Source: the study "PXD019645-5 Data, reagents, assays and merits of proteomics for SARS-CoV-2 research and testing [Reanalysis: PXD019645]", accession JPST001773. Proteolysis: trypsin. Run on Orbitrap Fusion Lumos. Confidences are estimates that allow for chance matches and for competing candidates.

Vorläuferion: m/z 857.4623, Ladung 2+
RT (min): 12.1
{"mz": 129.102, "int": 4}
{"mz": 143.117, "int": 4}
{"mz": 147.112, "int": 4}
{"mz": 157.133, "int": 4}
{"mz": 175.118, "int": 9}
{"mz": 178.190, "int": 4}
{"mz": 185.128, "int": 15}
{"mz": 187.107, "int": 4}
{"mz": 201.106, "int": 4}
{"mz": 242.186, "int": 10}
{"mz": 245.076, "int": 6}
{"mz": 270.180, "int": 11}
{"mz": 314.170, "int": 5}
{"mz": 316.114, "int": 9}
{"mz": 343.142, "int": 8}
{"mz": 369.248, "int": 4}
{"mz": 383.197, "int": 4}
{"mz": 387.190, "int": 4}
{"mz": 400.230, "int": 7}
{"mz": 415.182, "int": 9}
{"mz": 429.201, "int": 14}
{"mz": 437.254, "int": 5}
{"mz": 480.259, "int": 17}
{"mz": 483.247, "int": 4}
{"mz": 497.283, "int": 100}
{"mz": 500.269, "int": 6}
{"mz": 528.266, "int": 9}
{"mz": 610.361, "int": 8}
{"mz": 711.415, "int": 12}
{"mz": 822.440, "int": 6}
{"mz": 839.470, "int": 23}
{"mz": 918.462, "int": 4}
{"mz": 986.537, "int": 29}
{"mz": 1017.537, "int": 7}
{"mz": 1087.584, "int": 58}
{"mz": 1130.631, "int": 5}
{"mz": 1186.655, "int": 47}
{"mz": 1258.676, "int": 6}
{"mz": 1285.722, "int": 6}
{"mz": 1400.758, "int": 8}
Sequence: LAEDVVTFQTLPPQR
Estimated confidence: very high
Lower-ranked matches: none found
Theoretical neutral mass: 1712.9097 Da; Error: +0.2 ppm; Intensity explained: 81%; Residues whose order the peaks leave open: L1-A2, P13-Q14
Peak annotations:
a2	157.133
y1	175.118
b2	185.128
int ED	245.076
b3	314.170
int AED	316.114
y3	400.230
int AEDV	415.182
b4	429.201
y4-NH3	480.259
y4	497.283
a5	500.269
b5	528.266
y5	610.361
y6	711.415
y7-NH3	822.440
y7	839.470
y8	986.537
y9	1087.584
y10	1186.655
y11	1285.722
y12	1400.758